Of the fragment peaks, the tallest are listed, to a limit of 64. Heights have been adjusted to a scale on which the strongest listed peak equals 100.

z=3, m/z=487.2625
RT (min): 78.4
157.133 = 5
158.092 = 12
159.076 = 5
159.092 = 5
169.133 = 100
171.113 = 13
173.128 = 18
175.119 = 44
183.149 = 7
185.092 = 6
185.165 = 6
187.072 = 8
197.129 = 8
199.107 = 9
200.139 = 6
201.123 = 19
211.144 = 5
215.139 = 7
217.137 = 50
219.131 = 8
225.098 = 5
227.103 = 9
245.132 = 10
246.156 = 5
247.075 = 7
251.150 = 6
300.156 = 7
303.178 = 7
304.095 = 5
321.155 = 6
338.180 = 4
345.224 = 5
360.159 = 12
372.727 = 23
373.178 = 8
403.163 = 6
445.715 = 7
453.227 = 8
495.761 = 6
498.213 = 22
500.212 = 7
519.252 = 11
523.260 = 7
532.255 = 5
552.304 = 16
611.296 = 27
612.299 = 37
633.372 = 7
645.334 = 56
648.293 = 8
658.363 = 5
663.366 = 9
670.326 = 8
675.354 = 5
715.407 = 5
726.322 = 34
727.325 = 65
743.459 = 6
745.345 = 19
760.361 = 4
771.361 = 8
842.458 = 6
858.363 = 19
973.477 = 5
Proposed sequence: AVGELMDQALTRR
Estimated probability: 90%
Modifications: none | Formula: C60H106N20O20S | Matched intensity: 22% | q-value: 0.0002 | Precursor neutral mass: 1458.766 Da
Fragment annotation:
157.133 = 5 (unassigned)
158.092 = 12 (y1-NH3)
159.076 = 5 (unassigned)
159.092 = 5 (unassigned)
169.133 = 100 (unassigned)
171.113 = 13 (b2)
173.128 = 18 (unassigned)
175.119 = 44 (y1)
183.149 = 7 (unassigned)
185.092 = 6 (unassigned)
185.165 = 6 (unassigned)
187.072 = 8 (unassigned)
197.129 = 8 (unassigned)
199.107 = 9 (unassigned)
200.139 = 6 (a3)
201.123 = 19 (unassigned)
211.144 = 5 (unassigned)
215.139 = 7 (unassigned)
217.137 = 50 (unassigned)
219.131 = 8 (unassigned)
225.098 = 5 (unassigned)
227.103 = 9 (unassigned)
245.132 = 10 (unassigned)
246.156 = 5 (unassigned)
247.075 = 7 (unassigned)
251.150 = 6 (unassigned)
300.156 = 7 (internal GEL)
303.178 = 7 (unassigned)
304.095 = 5 (unassigned)
321.155 = 6 (unassigned)
338.180 = 4 (unassigned)
345.224 = 5 (unassigned)
360.159 = 12 (internal LMD)
372.727 = 23 (y6++)
373.178 = 8 (unassigned)
403.163 = 6 (unassigned)
445.715 = 7 (unassigned)
453.227 = 8 (unassigned)
495.761 = 6 (y8++)
498.213 = 22 (unassigned)
500.212 = 7 (unassigned)
519.252 = 11 (unassigned)
523.260 = 7 (unassigned)
532.255 = 5 (unassigned)
552.304 = 16 (y9++)
611.296 = 27 (unassigned)
612.299 = 37 (unassigned)
633.372 = 7 (unassigned)
645.334 = 56 (y11++)
648.293 = 8 (unassigned)
658.363 = 5 (unassigned)
663.366 = 9 (unassigned)
670.326 = 8 (unassigned)
675.354 = 5 (unassigned)
715.407 = 5 (unassigned)
726.322 = 34 (unassigned)
727.325 = 65 (unassigned)
743.459 = 6 (unassigned)
745.345 = 19 (unassigned)
760.361 = 4 (unassigned)
771.361 = 8 (unassigned)
842.458 = 6 (unassigned)
858.363 = 19 (unassigned)
973.477 = 5 (unassigned)

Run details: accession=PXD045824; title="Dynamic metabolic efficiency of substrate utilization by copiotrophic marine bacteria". Species listed for the study: Alteromonas macleodii and Ruegeria pomeroyi DSS-3. Sample conditions: strain: DSS-3; material: cells; medium: glucose + acetate. Proteins were proteolysed with trypsin. Data acquired on Orbitrap Fusion.